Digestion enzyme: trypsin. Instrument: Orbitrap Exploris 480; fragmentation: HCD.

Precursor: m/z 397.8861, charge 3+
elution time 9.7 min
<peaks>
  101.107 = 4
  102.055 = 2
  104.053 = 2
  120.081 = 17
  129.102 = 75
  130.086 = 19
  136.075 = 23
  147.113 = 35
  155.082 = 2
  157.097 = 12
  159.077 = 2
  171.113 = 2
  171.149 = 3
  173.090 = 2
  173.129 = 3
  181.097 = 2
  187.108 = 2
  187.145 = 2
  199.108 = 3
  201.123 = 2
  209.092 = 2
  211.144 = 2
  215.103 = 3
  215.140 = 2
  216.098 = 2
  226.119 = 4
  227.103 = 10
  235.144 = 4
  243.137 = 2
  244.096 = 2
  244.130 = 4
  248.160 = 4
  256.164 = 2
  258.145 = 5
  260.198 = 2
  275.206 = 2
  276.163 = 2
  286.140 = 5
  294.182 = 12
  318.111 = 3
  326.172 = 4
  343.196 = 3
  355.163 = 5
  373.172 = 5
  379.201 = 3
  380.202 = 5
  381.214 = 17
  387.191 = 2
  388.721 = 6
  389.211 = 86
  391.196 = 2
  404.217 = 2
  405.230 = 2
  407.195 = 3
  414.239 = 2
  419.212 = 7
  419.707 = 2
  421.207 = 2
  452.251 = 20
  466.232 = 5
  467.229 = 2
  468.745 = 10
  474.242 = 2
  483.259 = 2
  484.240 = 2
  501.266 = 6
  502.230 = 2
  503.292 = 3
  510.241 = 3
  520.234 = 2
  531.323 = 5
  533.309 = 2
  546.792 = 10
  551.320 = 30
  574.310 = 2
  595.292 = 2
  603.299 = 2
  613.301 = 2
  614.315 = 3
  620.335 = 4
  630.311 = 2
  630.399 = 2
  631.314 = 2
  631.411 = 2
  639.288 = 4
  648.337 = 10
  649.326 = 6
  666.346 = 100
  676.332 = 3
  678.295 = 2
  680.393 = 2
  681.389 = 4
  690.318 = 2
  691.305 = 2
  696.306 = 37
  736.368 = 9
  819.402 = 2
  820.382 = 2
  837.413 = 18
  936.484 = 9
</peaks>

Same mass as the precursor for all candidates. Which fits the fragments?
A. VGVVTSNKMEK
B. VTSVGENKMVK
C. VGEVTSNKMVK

Answer: A (VGVVTSNKMEK). b and y ions with a match: 10 for A, 3 for B and 5 for C.

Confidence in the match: near certain
Annotation: 101.107 Imm-K, 102.055 Imm-E, 104.053 Imm-M, 129.102 a2, 130.086 y1-NH3, 147.113 y1, 157.097 b2, 256.164 b3, 258.145 y2-H2O, 407.195 y3, 419.212 y7 2+, 468.745 y8 2+, 546.792 y10 2+, 736.368 y6, 819.402 y7-H2O, 820.382 y7-NH3, 837.413 y7, 936.484 y8
Probably co-isolated: KDVASFK (2+, m/z 397.72): 244.130 b2, 294.182 y2, 343.196 b3, 381.214 y3, 414.239 b4, 452.251 y4, 501.266 b5, 551.320 y5, 648.337 b6, 666.346 y6